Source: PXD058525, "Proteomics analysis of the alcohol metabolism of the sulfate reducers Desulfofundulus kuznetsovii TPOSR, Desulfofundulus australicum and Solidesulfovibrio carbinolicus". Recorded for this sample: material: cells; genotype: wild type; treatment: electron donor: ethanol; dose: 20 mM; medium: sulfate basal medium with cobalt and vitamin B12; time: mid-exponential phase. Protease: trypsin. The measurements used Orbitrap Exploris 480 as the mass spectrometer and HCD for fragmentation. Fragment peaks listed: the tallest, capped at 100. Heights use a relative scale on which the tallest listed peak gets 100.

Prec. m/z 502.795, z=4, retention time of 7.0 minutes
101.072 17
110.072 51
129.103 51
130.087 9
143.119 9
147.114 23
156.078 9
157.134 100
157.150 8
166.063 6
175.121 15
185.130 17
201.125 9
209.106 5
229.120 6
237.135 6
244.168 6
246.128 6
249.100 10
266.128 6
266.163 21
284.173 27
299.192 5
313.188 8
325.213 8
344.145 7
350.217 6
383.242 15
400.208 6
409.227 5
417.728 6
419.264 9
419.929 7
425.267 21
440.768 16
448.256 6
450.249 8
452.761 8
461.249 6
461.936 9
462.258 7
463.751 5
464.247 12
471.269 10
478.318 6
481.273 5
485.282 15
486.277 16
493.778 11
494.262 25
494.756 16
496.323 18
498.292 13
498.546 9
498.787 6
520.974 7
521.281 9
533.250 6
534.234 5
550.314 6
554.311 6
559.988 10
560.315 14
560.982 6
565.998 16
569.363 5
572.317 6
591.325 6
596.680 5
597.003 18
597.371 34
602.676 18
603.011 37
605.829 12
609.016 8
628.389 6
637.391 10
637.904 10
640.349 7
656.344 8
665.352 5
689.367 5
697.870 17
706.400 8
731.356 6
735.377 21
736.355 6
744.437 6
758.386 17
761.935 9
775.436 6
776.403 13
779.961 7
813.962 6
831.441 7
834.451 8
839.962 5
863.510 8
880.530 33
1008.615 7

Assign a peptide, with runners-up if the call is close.
- AIQHAVDHKKPSVTLVHK	0.99

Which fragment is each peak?
ion	m/z
imm Q	101.07
imm H	110.07
y1-H2O+	129.10
y1-NH3+	130.09
y1+	147.11
a2+	157.13
b2+	185.13
int(VT)	201.13
int(HA)	209.11
int(VH)	237.14
int(QH)	266.13
y2-H2O+	266.16
y2+	284.17
y5++	299.19
b3+	313.19
int(LVH)	350.22
y3+	383.24
b11+++	409.23
y11+++	425.27
y8++	440.77
b4+	450.25
b13+++	471.27
y4-H2O+	478.32
y4+	496.32
precursor-H2O++++	498.29
precursor-H2O++++ 13C	498.55
b5+	521.28
y15+++	566.00
y5+	597.37
y11-H2O++	628.39
y11++	637.39
b13-NH3++	697.87
b13++	706.40
b7+	735.38
y13++	744.44
y14++	779.96
y15-NH3++	839.96
y8-NH3+	863.51
y8+	880.53
y9+	1008.62

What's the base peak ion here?
m/z 157.134 is labelled a2+, which refers to the first 2 residues (AI), charge 1+, minus CO.

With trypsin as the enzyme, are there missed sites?
1, C-terminal to K9.

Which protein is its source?
isocitrate dehydrogenase (NADP(+)) (C3Y92_12950, A0A4P6HM41, Solidesulfovibrio carbinolicus), residues 184 to 201.

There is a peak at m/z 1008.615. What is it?
The ion observed at m/z 1008.615 is y9+. It represents the last 9 residues (KPSVTLVHK), charge 1+.